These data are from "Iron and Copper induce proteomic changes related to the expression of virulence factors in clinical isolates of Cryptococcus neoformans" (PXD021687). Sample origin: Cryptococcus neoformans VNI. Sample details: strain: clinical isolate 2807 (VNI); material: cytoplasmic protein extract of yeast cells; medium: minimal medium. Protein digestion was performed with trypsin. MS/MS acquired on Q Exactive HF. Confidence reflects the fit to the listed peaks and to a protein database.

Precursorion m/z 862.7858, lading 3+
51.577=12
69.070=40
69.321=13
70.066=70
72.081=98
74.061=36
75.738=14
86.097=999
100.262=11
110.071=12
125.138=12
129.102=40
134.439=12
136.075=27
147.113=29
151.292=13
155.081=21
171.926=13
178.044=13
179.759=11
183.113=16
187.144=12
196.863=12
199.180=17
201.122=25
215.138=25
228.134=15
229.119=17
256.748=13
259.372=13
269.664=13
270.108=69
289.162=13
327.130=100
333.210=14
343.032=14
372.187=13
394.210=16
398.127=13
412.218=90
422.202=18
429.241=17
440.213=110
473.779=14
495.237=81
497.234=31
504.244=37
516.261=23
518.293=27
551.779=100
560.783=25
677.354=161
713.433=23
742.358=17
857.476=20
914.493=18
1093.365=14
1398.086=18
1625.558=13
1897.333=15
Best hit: KGADGNYTVTLIPGDGIGPEIANSVK
Probability correct: 0.90
Modifications: none | Chemical formula: C113H184N30O39 | Calculated mass: 2585.3337 Da | Intensity explained: 80% | Protein match: Isocitrate dehydrogenase [NAD] subunit 2, mitochondrial (CNAG_07363, J9VGW8) | Location: 43-68 | Observed mass: 2585.336 Da
Annotation:
- 70.066: imm P
- 72.081: imm V
- 74.061: y1(2+)
- 86.097: imm L/I
- 129.102: y1-H2O
- 136.075: imm Y
- 147.113: y1
- 155.081: internal-PG
- 183.113: internal-TV-H2O
- 187.144: internal-TL-CO
- 201.122: internal-TV
- 215.138: internal-TL
- 228.134: internal-GIG
- 270.108: internal-PGD
- 327.130: internal-PGDG
- 333.210: y3
- 372.187: b4
- 429.241: y8(2+)
- 440.213: internal-PGDGI
- 495.237: b10-H2O(2+)
- 497.234: internal-PGDGIG
- 504.244: b10(2+)
- 518.293: y5
- 551.779: b11-H2O(2+)
- 560.783: b11(2+)
- 677.354: y14(2+)
- 857.476: y8
- 914.493: y9